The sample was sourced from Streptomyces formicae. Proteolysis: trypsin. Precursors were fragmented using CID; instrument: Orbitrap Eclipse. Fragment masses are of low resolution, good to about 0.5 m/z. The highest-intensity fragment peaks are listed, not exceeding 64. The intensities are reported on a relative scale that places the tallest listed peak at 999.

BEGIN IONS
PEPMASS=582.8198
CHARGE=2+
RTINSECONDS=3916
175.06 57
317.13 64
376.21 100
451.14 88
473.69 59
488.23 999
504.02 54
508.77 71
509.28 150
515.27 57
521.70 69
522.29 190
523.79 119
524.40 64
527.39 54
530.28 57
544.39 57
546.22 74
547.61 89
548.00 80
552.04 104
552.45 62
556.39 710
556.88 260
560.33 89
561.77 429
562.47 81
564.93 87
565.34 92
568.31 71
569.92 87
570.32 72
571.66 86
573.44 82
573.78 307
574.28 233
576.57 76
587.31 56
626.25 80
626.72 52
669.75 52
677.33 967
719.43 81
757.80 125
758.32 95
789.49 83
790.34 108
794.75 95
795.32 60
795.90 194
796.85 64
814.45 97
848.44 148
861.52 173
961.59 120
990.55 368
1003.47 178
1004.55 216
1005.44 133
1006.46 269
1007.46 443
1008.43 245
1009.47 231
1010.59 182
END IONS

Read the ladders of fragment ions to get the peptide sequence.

The 2+ precursor ion, m/z 582.8198, has neutral mass 1163.625 Da.

The y-ion series, read from the C-terminus, with a start of 19.018 (water plus a proton):
y1 175.06: +156.04 = R
y 488.23: +313.17 = an unread stretch
y 789.49: +301.26 = maybe D + W; order not shown
What remains between the final y ion and the whole peptide (MH+)? 375.14 = A with the terminal +304.21

Here is the b series, read from the N-terminus and starting from a proton (1.007):
b1 376.21: +375.20 = A with the terminal +304.21
b2 562.47: +186.26 = W
b3 677.33: +114.86 = D
b4 790.34: +113.01 = L/I
b5 861.52: +71.18 = A
b6 990.55: +129.03 = E
Remaining mass between the last b ion and MH+ - H2O: 156.07 = R

The sequence assigned to this spectrum is [TMTpro]-AWDLAER, and its computed mass is 1163.626 Da. The steps do not tell L from I, so the letters chosen there are not shown by the ladders.

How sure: 0.90
Peak identities: y(1) 175.06; b(1) 376.21; y(4) 488.23; b(2)-H2O 544.39; b(2) 562.47; p-H2O^2+ 573.78; b(3) 677.33; y(6) 789.49; b(4) 790.34; b(5) 861.52; b(6) 990.55